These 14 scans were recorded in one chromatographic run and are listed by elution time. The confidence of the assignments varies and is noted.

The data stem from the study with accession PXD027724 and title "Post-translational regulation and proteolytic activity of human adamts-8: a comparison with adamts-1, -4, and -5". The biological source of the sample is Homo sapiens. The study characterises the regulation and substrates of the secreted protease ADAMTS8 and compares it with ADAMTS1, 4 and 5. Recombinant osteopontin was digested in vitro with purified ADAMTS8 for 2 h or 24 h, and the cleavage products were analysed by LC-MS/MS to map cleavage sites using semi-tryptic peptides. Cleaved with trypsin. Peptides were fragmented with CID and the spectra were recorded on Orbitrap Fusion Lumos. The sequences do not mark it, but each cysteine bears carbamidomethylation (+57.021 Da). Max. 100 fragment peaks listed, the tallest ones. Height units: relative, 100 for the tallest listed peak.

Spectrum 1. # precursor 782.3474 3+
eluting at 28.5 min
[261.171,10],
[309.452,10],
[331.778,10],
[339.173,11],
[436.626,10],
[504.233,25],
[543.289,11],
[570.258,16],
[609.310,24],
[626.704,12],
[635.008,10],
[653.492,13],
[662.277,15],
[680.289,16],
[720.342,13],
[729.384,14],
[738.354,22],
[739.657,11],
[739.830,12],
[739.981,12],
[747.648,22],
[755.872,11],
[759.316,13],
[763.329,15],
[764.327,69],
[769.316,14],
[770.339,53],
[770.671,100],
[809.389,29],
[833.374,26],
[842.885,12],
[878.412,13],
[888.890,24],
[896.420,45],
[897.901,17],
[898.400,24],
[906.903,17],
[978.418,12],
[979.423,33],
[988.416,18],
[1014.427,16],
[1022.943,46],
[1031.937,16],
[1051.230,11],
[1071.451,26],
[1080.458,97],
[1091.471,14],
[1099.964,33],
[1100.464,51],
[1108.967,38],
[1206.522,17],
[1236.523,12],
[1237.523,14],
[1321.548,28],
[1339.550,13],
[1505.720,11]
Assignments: nothing assigned
What it could be: no peptide assigned

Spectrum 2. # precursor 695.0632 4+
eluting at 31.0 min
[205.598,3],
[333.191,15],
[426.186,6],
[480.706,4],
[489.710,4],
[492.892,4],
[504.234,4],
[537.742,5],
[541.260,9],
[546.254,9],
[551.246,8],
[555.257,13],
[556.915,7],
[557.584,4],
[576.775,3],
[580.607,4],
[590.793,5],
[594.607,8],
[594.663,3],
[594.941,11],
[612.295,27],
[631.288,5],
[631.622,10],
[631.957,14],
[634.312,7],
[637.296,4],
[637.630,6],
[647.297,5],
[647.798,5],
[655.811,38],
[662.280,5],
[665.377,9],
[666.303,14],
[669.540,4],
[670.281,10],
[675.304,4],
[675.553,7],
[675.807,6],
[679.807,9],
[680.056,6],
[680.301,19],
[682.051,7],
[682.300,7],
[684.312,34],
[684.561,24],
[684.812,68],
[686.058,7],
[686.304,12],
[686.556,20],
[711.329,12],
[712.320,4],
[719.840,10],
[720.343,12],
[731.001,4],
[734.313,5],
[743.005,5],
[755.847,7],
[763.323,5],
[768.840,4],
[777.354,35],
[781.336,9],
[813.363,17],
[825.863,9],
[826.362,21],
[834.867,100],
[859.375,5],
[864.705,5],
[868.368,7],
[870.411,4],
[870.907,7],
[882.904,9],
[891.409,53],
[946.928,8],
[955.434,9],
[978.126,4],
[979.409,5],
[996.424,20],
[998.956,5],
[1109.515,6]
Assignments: 576.775 -> y9²⁺ | 612.295 -> y10²⁺ | 655.811 -> y11²⁺ | 719.840 -> y12²⁺ | 777.354 -> y13²⁺ | 834.867 -> y14²⁺ | 556.915 -> y14³⁺ | 891.409 -> y15²⁺ | 594.607 -> y15³⁺ | 955.434 -> y16²⁺ | 637.296 -> y16³⁺ | 998.956 -> y17²⁺ | 666.303 -> y17³⁺ | 743.005 -> y19³⁺ | 826.362 -> y21³⁺ | 864.705 -> y22³⁺ | 551.246 -> b5 | 781.336 -> b7 | 868.368 -> b8 | 996.424 -> b9 | 1109.515 -> b10 | 555.257 -> b10²⁺ | 670.281 -> b12²⁺ | 734.313 -> b13²⁺ | 647.297 -> y11-NH3²⁺ | 711.329 -> y12-NH3²⁺ | 825.863 -> y14-H2O²⁺ | 882.904 -> y15-NH3²⁺ | 946.928 -> y16-NH3²⁺ | 662.280 -> b6-H2O | 763.323 -> b7-H2O | 979.409 -> b9-NH3 | 489.710 -> b9-H2O²⁺ | 546.254 -> b10-H2O²⁺ | 594.941 -> y15³⁺ M+1 | 637.630 -> y16³⁺ M+1 | 647.798 -> y11-NH3²⁺ M+1 | 720.343 -> y12²⁺ M+1
What it could be:
1. GKDSYETSQLDDQSAETHSHK[Carbamyl]QSR (75%)
2. anything else (25%)

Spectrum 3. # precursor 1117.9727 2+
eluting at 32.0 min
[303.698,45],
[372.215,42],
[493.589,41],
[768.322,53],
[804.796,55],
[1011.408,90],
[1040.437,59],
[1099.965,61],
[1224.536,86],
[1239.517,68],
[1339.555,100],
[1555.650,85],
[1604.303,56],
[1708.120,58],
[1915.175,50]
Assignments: 768.322 -> y7 | 1011.408 -> y9 | 1239.517 -> y11 | 1555.650 -> y14 | 1224.536 -> b11 | 1339.555 -> b12 | 1040.437 -> b19²⁺
What it could be:
1. GKDSYETSQLDDQSAETHSH (90%)
Precursor mass error: -2.3 ppm
Explained intensity: 57%
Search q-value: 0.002
Order taken from the database: G1-E6, T7-Q9, L10-D11, S14-S19

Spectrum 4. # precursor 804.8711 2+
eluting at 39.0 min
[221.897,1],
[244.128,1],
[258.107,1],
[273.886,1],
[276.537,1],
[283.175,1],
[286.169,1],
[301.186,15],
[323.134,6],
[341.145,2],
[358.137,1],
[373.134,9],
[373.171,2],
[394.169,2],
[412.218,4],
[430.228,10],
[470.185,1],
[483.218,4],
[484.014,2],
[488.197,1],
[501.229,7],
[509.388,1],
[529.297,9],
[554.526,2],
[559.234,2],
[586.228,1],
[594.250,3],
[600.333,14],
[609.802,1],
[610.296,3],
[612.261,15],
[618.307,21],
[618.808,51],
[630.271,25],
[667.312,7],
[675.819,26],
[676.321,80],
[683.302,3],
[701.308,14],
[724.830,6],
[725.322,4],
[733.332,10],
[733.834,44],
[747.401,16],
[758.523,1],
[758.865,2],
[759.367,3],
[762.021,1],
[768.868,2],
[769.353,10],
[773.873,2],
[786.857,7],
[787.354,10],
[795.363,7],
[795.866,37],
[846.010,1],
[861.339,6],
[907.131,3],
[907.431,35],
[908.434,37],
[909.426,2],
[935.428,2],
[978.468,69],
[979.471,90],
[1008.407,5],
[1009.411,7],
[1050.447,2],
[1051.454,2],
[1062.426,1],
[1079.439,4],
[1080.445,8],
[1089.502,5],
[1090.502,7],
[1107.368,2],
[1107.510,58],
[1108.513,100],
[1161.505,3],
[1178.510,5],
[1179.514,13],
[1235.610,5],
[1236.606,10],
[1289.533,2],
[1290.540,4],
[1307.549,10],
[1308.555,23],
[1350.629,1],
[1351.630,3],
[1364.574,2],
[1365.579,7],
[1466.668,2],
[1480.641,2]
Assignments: 701.308 -> y5 | 861.339 -> y6 | 1008.407 -> y7 | 683.302 -> y5-H2O | 795.363 -> p-H2O²⁺ | 795.866 -> p-NH3²⁺ | 1009.411 -> y7 M+1
What it could be:
1. KSRVEFCHEEMR via the M+1 peak (35%)
2. anything else (65%)

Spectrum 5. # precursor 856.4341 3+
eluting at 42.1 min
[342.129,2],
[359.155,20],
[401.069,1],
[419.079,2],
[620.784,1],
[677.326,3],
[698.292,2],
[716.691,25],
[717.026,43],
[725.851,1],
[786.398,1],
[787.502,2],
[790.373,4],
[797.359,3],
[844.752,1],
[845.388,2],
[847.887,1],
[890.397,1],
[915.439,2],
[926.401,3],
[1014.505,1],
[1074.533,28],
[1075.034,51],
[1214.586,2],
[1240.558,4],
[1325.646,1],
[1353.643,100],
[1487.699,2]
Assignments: 787.502 -> y7 | 1075.034 -> y18²⁺ | 717.026 -> y18³⁺ | 845.388 -> b7 | 890.397 -> b14²⁺
What it could be:
1. RFNQPSDRHPEHYDTAILLTR via the M+1 peak (60%)
2. anything else (40%)

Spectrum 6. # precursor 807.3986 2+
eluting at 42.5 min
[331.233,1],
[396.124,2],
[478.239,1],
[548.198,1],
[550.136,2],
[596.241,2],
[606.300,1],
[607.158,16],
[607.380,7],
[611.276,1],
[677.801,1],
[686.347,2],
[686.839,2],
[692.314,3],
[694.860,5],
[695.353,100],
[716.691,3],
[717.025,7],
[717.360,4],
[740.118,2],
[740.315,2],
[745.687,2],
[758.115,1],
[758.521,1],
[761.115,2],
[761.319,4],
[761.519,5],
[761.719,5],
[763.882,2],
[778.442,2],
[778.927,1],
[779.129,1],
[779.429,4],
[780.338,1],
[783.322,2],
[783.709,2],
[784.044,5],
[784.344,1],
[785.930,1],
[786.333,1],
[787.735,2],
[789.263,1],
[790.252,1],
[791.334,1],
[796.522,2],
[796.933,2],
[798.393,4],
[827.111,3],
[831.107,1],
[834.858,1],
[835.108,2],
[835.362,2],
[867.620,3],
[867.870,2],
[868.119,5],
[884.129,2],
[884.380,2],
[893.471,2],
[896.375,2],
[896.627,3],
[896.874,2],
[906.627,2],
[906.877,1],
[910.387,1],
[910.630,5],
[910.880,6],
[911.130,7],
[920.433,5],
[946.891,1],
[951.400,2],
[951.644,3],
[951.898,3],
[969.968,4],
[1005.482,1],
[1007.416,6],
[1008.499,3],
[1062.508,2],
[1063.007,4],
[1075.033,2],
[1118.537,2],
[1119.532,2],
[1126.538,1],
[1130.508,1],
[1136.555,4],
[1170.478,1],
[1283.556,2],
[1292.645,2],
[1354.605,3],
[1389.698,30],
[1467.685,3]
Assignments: 331.233 -> y3 | 607.380 -> y5 | 779.429 -> y7 | 1008.499 -> y9 | 1136.555 -> y10 | 1292.645 -> y12 | 1389.698 -> y13 | 695.353 -> y13²⁺ | 763.882 -> y14²⁺ | 478.239 -> b5 | 606.300 -> b6 | 835.362 -> b8 | 1007.416 -> b10 | 1170.478 -> b11 | 1283.556 -> b12 | 1354.605 -> b13 | 677.801 -> b13²⁺ | 1467.685 -> b14 | 1118.537 -> y10-H2O | 1119.532 -> y10-NH3 | 686.347 -> y13-H2O²⁺ | 686.839 -> y13-NH3²⁺ | 798.393 -> p-H2O²⁺ | 611.276 -> int(PGVQND)
What it could be:
1. SHPGVQNDGN[Deamidated]YLALK (75%)
2. SHPGVQN[Deamidated]DGNYLALK (20%)
The doubt is over which residue is modified.

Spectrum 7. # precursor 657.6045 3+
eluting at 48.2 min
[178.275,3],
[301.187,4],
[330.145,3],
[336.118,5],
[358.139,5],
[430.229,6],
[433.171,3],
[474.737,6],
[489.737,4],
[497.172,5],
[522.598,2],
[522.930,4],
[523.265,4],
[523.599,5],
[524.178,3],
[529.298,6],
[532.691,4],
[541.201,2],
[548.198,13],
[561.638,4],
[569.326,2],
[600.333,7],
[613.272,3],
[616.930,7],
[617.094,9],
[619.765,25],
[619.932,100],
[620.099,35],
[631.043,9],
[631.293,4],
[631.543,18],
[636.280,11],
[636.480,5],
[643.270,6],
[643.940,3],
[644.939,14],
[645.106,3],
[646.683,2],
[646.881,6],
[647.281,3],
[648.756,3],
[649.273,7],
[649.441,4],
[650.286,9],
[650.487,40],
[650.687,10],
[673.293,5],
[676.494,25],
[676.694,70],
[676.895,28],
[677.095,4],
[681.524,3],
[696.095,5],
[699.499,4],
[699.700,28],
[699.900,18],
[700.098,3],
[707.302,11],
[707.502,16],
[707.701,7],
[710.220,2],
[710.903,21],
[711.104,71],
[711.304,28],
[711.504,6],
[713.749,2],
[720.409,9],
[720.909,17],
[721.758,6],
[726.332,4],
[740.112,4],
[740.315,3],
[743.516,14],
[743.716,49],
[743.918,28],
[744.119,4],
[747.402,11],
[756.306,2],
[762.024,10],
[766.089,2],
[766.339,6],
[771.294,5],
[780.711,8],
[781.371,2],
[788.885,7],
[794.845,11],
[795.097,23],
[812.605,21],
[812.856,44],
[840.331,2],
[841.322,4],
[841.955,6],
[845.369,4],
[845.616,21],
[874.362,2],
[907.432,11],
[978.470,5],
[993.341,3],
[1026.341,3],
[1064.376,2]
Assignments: 301.187 -> y3 | 430.229 -> y4 | 529.298 -> y5 | 600.333 -> y6 | 747.402 -> y7 | 907.432 -> y8 | 978.470 -> y9 | 489.737 -> y9²⁺ | 993.341 -> b8 | 497.172 -> b8²⁺ | 1064.376 -> b9 | 532.691 -> b9²⁺ | 721.758 -> b12²⁺ | 771.294 -> b13²⁺ | 631.293 -> y11-NH3²⁺ | 524.178 -> b9-NH3²⁺
What it could be:
1. CCAADDK[Carbamyl]EACFAVEGPK (30%)
2. anything else (70%)

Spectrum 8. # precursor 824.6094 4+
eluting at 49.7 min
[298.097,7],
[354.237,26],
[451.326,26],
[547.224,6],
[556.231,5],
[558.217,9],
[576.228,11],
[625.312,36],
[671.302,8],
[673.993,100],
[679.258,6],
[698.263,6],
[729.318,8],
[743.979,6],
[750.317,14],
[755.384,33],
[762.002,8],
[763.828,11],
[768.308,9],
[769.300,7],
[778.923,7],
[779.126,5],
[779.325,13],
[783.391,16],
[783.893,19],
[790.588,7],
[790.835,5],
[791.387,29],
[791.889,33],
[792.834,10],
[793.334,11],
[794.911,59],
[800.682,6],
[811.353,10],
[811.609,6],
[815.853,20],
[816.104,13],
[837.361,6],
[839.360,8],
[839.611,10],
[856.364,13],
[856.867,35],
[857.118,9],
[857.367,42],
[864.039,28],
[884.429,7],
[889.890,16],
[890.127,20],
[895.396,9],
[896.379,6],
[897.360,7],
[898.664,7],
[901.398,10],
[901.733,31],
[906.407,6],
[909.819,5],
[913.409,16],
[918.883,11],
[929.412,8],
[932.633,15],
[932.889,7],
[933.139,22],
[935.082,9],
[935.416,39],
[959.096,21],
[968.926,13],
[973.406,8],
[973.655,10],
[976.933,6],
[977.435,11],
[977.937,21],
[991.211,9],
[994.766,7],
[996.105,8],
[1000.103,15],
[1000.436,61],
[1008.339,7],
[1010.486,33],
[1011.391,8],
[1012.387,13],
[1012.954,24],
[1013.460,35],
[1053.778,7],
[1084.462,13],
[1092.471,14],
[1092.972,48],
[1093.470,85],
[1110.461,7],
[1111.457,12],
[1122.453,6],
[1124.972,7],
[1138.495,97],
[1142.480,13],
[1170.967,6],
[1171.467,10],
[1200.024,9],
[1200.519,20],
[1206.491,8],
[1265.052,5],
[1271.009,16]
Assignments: 755.384 -> y6 | 884.429 -> y7 | 856.364 -> y14²⁺ | 976.933 -> y16²⁺ | 1092.471 -> y18²⁺ | 895.396 -> y23³⁺ | 298.097 -> b2 | 768.308 -> b7 | 1011.391 -> b9 | 1110.461 -> b10 | 679.258 -> b6-H2O | 547.224 -> b10-NH3²⁺ | 856.867 -> y14²⁺ M+1 | 857.367 -> y14²⁺ M+2 | 977.435 -> y16²⁺ M+1 | 977.937 -> y16²⁺ M+2 | 1012.387 -> b9 M+1 | 1092.972 -> y18²⁺ M+1 | 1093.470 -> y18²⁺ M+2 | 1111.457 -> b10 M+1
What it could be:
1. HCPNTSAQDVCAQLWCHTDGAEPLCHTK via the M+2 peak (80%)
2. HCPNTSAQDVCAQ[Deamidated]LWCHTDGAEPLCHTK via the M+1 peak (10%)
Deamidation and a 13C precursor both add about 1 Da.

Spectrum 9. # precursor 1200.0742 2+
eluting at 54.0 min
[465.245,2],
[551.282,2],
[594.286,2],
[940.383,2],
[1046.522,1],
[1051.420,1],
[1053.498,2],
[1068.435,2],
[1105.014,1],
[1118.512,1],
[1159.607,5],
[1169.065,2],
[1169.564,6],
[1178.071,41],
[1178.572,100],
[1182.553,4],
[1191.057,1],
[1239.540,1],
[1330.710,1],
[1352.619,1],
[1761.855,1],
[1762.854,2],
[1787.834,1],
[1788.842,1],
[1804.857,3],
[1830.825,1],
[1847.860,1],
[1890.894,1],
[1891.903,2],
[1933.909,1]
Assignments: nothing assigned
What it could be: unknown

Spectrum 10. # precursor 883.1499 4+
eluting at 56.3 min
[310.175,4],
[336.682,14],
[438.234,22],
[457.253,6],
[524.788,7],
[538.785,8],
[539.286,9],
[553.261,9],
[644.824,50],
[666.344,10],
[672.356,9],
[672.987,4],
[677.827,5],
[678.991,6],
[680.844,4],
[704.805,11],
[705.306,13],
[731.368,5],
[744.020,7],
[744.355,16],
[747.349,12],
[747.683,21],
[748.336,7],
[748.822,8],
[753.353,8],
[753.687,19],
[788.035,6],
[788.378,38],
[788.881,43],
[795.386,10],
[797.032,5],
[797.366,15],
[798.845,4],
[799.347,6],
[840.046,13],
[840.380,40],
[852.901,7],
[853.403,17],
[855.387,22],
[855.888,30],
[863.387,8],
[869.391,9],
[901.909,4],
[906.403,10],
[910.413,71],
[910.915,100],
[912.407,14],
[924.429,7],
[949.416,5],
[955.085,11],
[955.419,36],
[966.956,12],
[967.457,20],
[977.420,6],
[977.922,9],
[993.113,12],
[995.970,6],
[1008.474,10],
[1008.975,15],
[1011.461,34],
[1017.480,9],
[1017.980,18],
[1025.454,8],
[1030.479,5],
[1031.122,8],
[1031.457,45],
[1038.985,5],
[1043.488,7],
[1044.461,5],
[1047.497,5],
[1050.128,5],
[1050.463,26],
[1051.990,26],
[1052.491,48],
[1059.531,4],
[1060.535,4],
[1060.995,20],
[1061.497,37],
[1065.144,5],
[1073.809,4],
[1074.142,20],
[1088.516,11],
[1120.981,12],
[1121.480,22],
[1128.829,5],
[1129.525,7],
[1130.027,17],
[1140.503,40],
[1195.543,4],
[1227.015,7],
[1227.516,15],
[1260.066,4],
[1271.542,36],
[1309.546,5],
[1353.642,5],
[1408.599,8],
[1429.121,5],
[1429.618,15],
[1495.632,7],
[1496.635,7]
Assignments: nothing assigned
What it could be: none found

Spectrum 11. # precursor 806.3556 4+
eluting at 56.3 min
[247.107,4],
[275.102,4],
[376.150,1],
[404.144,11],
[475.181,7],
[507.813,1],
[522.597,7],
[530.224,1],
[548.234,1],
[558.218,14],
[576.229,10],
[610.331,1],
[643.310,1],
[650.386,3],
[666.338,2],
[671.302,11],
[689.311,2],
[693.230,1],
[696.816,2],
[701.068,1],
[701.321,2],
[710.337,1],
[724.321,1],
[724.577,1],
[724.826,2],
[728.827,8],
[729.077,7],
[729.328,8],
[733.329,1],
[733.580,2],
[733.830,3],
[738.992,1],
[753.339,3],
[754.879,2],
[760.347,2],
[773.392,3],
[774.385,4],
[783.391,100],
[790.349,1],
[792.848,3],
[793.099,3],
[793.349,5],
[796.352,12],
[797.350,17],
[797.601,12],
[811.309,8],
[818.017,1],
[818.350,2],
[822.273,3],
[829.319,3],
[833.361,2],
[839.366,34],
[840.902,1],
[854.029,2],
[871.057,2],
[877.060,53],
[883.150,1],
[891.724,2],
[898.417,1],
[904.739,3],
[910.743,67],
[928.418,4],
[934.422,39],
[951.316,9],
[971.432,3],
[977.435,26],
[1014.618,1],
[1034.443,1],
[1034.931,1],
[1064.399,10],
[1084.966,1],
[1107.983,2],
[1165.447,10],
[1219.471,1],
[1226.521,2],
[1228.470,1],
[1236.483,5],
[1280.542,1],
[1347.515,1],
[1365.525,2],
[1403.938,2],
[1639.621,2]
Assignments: nothing assigned
What it could be: unidentified

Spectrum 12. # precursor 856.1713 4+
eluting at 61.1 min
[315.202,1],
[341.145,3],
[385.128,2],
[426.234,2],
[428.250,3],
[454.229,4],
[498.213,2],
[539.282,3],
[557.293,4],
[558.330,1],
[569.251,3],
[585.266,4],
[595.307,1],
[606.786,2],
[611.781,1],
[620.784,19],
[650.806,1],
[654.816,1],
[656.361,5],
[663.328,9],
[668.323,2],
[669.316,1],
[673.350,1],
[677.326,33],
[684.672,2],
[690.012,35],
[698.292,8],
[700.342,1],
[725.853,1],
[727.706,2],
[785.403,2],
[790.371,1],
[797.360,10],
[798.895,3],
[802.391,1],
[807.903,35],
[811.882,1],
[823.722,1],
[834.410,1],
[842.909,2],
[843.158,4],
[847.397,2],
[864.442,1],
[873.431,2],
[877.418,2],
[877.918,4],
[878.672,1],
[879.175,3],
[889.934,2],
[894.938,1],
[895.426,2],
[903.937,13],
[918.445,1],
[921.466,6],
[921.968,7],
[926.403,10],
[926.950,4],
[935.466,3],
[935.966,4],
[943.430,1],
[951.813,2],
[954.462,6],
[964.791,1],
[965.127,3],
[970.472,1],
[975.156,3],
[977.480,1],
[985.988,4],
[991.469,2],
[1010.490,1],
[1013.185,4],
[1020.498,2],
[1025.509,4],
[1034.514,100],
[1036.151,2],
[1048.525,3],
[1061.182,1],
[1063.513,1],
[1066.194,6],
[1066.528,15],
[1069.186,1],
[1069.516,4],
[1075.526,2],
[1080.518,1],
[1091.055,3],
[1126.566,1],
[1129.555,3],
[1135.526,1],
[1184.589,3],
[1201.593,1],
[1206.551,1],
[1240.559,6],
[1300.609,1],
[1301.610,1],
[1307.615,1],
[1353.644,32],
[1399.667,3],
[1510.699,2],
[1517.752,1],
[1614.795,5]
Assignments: nothing assigned
What it could be: not identified

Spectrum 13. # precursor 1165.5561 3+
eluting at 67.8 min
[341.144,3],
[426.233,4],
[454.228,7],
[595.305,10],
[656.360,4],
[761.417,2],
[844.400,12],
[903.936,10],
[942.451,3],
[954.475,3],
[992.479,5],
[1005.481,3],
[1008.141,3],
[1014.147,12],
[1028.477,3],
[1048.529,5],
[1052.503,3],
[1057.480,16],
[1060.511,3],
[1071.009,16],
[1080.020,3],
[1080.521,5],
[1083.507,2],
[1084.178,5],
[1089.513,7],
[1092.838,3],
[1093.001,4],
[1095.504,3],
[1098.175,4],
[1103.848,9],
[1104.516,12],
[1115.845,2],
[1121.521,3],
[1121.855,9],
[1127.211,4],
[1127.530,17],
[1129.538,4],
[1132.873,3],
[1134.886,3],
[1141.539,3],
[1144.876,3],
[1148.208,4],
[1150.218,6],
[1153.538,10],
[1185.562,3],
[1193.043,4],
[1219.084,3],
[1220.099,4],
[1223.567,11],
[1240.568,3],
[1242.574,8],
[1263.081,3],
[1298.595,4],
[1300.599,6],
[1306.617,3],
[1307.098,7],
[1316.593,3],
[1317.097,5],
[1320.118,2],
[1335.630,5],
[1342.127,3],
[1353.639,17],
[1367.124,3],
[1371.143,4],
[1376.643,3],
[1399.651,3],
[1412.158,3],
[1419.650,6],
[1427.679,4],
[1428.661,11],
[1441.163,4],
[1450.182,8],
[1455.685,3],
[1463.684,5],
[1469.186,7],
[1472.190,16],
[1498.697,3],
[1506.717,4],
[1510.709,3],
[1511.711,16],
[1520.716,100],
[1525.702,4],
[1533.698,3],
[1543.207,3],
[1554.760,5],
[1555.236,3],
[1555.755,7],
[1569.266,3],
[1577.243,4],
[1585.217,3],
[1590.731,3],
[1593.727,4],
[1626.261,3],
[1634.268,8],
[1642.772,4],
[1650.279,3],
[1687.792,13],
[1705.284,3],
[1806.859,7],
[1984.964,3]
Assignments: nothing assigned
What it could be: none found

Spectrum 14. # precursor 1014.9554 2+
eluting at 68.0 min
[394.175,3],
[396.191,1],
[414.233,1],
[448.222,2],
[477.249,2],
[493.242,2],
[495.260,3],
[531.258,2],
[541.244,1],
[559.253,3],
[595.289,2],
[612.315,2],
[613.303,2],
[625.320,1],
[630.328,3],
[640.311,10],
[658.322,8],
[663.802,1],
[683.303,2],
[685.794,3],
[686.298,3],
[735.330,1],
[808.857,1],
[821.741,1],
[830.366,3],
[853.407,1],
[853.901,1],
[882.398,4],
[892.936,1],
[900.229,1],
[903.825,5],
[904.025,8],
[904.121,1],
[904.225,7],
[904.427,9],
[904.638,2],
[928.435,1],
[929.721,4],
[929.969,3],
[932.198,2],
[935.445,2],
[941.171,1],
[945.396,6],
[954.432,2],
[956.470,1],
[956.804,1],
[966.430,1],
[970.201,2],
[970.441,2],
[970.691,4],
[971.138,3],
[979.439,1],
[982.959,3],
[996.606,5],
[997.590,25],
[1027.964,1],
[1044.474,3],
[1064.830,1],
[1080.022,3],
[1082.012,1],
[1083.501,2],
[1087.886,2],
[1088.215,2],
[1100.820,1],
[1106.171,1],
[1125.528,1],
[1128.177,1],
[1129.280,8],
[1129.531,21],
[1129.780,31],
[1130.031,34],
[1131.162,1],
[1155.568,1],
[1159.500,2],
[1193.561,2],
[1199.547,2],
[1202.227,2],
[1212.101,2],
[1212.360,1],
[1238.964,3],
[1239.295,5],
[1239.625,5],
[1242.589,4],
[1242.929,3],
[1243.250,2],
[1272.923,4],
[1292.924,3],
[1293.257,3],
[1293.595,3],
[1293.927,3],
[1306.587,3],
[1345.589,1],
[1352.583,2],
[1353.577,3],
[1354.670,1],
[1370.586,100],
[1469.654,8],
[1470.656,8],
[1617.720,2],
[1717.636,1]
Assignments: 683.303 -> y6 | 830.366 -> y7 | 945.396 -> y8 | 1044.474 -> y9 | 1159.500 -> y10 | 1370.586 -> y12 | 685.794 -> y12²⁺ | 1469.654 -> y13 | 735.330 -> y13²⁺ | 808.857 -> y14²⁺ | 882.398 -> y15²⁺ | 559.253 -> b4 | 658.322 -> b5 | 1083.501 -> b9 | 1345.589 -> b11 | 1306.587 -> y12-CH4SO | 1352.583 -> y12-H2O | 1353.577 -> y12-NH3 | 394.175 -> b3-H2O | 541.244 -> b4-H2O | 640.311 -> b5-H2O | 966.430 -> b8-H2O | 531.258 -> a4 | 630.328 -> a5 | 396.191 -> int(TFF) | 495.260 -> int(TFFV) | 686.298 -> y12²⁺ M+1 | 1470.656 -> y13 M+1
What it could be:
1. YTFFVPNDVDFSM[Oxidation]QSSK via the M+1 peak (99%)
Explained intensity: 41%
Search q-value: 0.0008
Order taken from the database: Y1-T2, P6-N7, S12-K17